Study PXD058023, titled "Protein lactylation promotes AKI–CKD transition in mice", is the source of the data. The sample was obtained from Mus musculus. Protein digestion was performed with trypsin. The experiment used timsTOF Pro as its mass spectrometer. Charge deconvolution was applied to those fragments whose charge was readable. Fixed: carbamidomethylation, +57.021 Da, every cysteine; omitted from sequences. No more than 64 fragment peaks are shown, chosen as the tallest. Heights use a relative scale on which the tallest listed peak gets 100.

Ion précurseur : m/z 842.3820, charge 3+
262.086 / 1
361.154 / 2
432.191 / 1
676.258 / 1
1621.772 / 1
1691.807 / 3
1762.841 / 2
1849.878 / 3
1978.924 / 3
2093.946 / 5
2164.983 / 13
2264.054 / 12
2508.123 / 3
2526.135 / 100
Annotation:
262.086 b2+
361.154 b3+
432.191 b4+
676.258 b6+
1691.807 y14+
1762.841 y15+
1849.878 y16+
1978.924 y17+
2093.946 y18+
2164.983 y19+
2264.054 y20+
Proposed sequence: TCVADESAANCDK(+86.04)SLHTLFGDK
Certainty: very weak, 35%